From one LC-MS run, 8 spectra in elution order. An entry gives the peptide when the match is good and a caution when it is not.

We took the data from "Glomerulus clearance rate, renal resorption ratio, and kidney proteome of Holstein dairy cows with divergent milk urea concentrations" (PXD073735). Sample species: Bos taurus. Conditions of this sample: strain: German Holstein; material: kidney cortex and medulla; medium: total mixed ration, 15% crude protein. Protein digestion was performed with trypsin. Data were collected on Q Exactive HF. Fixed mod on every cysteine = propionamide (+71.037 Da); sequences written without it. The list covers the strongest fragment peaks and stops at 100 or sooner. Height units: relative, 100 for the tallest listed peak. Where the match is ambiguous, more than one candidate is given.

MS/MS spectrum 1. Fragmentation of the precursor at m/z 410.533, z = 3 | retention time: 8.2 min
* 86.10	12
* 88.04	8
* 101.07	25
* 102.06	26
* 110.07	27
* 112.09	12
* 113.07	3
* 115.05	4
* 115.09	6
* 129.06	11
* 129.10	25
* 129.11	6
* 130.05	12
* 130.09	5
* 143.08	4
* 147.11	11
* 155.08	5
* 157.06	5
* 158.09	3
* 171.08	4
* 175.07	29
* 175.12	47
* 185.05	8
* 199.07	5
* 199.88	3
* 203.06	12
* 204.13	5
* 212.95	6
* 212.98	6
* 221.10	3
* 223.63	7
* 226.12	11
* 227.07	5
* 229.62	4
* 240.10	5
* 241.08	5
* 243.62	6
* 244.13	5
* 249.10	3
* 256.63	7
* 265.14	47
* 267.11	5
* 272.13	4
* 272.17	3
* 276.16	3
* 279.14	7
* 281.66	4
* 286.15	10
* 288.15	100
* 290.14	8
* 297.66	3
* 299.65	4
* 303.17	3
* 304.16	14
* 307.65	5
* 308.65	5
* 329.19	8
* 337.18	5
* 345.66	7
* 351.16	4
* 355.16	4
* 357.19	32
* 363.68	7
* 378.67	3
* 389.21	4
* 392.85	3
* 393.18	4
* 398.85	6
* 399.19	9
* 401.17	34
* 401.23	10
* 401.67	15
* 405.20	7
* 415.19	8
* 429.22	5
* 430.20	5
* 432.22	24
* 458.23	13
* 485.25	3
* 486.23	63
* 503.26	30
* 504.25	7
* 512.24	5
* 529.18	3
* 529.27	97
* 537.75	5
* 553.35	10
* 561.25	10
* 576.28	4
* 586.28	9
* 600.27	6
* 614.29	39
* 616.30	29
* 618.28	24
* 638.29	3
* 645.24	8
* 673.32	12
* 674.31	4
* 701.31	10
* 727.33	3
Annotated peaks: 88.04 = imm(D), 102.06 = imm(E), 112.09 = imm(R-NH3), 129.11 = imm(R), 155.08 = b2, 158.09 = y1-NH3, 175.12 = y1, 256.63 = y5-NH3^2, 265.14 = y5^2, 299.65 = y6-H2O^2, 307.65 = b6^2, 308.65 = y6^2, 351.16 = b7^2, 355.16 = int. PDAA, 415.19 = y4-NH3, 432.22 = y4, 486.23 = y9-NH3^2, 512.24 = y5-NH3, 529.27 = y5, 614.29 = b6, 616.30 = y6, 673.32 = a7, 701.31 = b7
Proposed sequence: GPSSERSPDAAR
Estimated probability: 65%
Other candidates: GPSSRESPDAAR (20%)
Two adjacent residues could be the other way round.
Precursor neutral mass: 1228.577 Da

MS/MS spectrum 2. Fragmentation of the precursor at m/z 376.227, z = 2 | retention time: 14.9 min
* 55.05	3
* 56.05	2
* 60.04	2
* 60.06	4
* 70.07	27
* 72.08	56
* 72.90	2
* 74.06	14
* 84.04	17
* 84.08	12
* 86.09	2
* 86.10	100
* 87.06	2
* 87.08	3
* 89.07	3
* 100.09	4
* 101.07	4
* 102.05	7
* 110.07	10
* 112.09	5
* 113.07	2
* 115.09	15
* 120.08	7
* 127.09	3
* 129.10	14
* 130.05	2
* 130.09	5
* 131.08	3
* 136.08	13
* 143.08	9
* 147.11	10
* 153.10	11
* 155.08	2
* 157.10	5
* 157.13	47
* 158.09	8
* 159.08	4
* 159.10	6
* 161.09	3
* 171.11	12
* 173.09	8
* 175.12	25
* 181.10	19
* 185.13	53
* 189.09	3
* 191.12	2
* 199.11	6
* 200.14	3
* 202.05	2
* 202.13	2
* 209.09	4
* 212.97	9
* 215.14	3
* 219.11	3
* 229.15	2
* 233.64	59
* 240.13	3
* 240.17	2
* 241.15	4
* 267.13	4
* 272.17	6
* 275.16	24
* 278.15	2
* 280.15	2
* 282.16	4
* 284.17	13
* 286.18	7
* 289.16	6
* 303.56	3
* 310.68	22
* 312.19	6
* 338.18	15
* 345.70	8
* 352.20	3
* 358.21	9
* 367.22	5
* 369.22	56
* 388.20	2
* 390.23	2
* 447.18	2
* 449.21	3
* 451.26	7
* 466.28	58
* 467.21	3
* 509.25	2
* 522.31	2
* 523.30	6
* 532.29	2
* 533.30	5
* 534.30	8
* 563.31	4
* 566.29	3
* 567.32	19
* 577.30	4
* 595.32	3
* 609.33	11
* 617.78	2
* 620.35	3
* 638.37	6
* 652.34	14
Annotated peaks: 70.07 = imm(P), 74.06 = imm(T), 86.10 = imm(L/I), 112.09 = imm(R-NH3), 155.08 = int. AT-H2O, 157.13 = a2, 158.09 = y1-NH3, 171.11 = int. TP-CO, 173.09 = int. AT, 175.12 = y1, 181.10 = int. TP-H2O, 185.13 = b2, 199.11 = int. TP, 233.64 = y4^2, 272.17 = y2, 275.16 = y5-H2O^2, 284.17 = y5^2, 286.18 = b3, 310.68 = y6-H2O^2, 352.20 = y3-NH3, 367.22 = precursor-H2O^2, 369.22 = y3, 466.28 = y4, 567.32 = y5, 620.35 = y6-H2O, 638.37 = y6
Proposed sequence: LATPPPR
Estimated probability: 99%
Protein match: Mitochondrial import inner membrane translocase subunit TIM50 (TIMM50, Q3SZB3) | Precursor neutral mass: 750.439 Da

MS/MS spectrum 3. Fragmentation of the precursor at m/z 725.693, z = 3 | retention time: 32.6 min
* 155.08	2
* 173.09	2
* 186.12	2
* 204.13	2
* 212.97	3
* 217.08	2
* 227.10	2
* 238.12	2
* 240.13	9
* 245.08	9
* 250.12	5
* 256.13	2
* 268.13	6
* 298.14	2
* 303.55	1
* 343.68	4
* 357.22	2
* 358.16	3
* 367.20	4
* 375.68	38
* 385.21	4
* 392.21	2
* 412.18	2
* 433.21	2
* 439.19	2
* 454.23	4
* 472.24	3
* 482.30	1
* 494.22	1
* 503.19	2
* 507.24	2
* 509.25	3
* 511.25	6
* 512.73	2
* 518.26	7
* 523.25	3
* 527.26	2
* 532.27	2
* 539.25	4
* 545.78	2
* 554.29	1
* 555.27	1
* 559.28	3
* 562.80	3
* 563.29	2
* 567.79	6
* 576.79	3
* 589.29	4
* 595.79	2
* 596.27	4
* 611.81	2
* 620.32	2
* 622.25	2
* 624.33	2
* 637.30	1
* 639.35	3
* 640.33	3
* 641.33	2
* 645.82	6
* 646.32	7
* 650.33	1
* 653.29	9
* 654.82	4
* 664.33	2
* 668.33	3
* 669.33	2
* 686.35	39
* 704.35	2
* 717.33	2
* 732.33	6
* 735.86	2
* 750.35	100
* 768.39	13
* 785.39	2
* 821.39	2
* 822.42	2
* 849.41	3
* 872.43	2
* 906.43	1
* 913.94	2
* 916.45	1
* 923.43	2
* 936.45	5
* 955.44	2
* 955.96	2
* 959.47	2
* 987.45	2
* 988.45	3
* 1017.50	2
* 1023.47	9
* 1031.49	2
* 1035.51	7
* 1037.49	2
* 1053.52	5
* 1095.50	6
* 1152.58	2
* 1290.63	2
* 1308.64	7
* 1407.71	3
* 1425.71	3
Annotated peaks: 155.08 = int. PG, 227.10 = int. PE, 240.13 = b2-H2O, 298.14 = int. PEA, 343.68 = y8-CH4SO^2, 375.68 = y8^2, 385.21 = int. VPST, 412.18 = int. PEAN, 472.24 = int. PSTVS, 503.19 = int. PGGSGM[Oxidation], 511.25 = int. PEANV, 518.26 = b10-H2O^2, 527.26 = b10^2, 532.27 = y6-CH4SO, 539.25 = y5, 555.27 = b5, 567.79 = b11-H2O^2, 576.79 = b11^2, 589.29 = y7-CH4SO, 596.27 = y6, 611.81 = b12-NH3^2, 620.32 = b12^2, 641.33 = a6, 653.29 = y7, 654.82 = b13-H2O^2, 669.33 = b6, 686.35 = y8-CH4SO, 704.35 = y15^2, 732.33 = y8-H2O, 750.35 = y8, 768.39 = b7, 849.41 = y9, 936.45 = y10, 955.44 = b20-H2O^2, 955.96 = b20-NH3^2, 959.47 = y20^2, 1023.47 = y11, 1035.51 = b10-H2O, 1053.52 = b10, 1152.58 = b11, 1308.64 = b13-H2O, 1407.71 = b14-H2O, 1425.71 = b14
Proposed sequence: EKPEANVPSTVSSVPGGSGM[Oxidation]TK
Estimated probability: 99%
Protein match: Craniofacial development protein 2 (CFDP2, O02751) | Precursor neutral mass: 2174.057 Da

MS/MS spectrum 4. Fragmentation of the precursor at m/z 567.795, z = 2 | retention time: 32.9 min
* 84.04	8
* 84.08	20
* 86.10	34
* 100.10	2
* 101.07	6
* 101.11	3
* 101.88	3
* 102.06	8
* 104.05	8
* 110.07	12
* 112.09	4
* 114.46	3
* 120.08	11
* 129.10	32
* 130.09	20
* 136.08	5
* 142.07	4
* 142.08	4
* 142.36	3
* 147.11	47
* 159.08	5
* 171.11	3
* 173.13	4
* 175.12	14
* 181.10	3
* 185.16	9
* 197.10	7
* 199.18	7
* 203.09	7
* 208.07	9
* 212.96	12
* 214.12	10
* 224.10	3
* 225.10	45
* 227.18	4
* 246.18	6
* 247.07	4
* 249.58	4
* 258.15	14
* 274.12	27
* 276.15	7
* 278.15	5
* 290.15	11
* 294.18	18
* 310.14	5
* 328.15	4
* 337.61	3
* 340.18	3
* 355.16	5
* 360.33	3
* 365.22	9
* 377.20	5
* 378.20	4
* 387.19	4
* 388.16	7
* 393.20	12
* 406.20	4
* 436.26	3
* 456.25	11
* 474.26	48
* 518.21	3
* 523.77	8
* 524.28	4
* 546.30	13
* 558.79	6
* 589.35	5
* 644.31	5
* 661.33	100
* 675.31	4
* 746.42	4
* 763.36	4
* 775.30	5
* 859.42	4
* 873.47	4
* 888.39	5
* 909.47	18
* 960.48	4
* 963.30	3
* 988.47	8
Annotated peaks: 84.04 = imm(E-H2O), 84.08 = imm(K-NH3), 86.10 = imm(L/I), 101.11 = imm(K), 102.06 = imm(E), 112.09 = imm(R-NH3), 120.08 = imm(F), 129.10 = y1-H2O, 130.09 = y1-NH3, 147.11 = y1, 258.15 = y2-H2O, 276.15 = y2, 310.14 = int. PTE-H2O, 328.15 = int. PTE, 377.20 = y3, 456.25 = y4-H2O, 474.26 = y4, 546.30 = b4, 558.79 = precursor-H2O^2, 644.31 = b5-NH3, 661.33 = b5, 859.42 = b7, 960.48 = y8-H2O, 988.47 = b8
Proposed sequence: REIFDPTEK
Estimated probability: 98%
Protein match: Caspase-6 (CASP6, Q3T0P5) | Precursor neutral mass: 1133.575 Da

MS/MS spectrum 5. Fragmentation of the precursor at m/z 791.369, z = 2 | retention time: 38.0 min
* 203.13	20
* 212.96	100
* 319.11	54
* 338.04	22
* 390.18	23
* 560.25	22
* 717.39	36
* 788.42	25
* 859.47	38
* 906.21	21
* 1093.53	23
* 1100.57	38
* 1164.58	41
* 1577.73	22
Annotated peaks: 319.11 = b3, 717.39 = y7, 788.42 = y8, 859.47 = y9, 1093.53 = y11, 1100.57 = y12-CH4SO, 1164.58 = y12
Proposed sequence: CSGVASM[Oxidation]AAAAVETAR
Estimated probability: 90%
Protein match: Nicotinate-nucleotide pyrophosphorylase [carboxylating] (QPRT, Q3T063) | Precursor neutral mass: 1580.723 Da

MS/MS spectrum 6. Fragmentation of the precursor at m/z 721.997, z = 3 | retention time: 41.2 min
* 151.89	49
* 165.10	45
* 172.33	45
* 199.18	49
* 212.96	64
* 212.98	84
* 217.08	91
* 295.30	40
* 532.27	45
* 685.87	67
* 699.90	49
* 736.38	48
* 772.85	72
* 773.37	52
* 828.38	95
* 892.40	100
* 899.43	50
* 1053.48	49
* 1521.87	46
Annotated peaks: 217.08 = b2, 736.38 = y6, 772.85 = y13^2, 828.38 = y14-NH3^2, 892.40 = y15-NH3^2, 899.43 = y7
Proposed sequence: TDFQQGCAETLYHSVHEK
Estimated probability: 60%
Precursor neutral mass: 2162.969 Da

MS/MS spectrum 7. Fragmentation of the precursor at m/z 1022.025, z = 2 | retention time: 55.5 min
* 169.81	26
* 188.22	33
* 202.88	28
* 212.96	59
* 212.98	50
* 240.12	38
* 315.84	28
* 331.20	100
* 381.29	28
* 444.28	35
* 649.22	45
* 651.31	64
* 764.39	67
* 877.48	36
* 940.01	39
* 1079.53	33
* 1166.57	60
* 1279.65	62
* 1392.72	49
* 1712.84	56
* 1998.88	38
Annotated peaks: 331.20 = y3, 444.28 = y4, 651.31 = b6, 764.39 = b7, 877.48 = b8, 1079.53 = y10, 1166.57 = y11, 1279.65 = y12, 1392.72 = y13, 1712.84 = b16
Proposed sequence: IADDHVILSSSSSCLLPSK
Estimated probability: 90%
Protein match: Lambda-crystallin homolog (CRYL1, Q8SPX7) | Precursor neutral mass: 2042.035 Da

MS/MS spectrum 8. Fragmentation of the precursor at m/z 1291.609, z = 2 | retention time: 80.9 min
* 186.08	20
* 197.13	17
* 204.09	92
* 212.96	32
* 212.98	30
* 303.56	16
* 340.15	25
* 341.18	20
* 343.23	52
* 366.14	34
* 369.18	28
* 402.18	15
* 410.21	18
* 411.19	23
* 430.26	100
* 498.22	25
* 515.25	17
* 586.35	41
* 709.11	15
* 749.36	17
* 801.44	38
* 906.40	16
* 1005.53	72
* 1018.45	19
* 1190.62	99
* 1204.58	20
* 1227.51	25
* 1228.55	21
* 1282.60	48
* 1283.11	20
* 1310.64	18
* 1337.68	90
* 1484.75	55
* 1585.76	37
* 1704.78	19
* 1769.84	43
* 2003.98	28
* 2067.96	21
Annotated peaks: 197.13 = int. PV, 340.15 = b3-NH3, 341.18 = int. GVSP, 343.23 = y3, 410.21 = b4-H2O, 411.19 = b4-NH3, 430.26 = y4, 498.22 = b5-NH3, 515.25 = b5, 586.35 = y6, 801.44 = y8, 1005.53 = y10, 1190.62 = y12, 1227.51 = b11-H2O, 1282.60 = precursor-H2O^2, 1283.11 = precursor-NH3^2, 1337.68 = y13, 1484.75 = y14, 2003.98 = y19-CH4SO, 2067.96 = y19
Proposed sequence: QIDASSFTM[Oxidation]TFFGQGFSQGVSPVK
Estimated probability: 90%
Protein match: Saccharopine dehydrogenase-like oxidoreductase (SCCPDH, Q3T067) | Precursor neutral mass: 2581.203 Da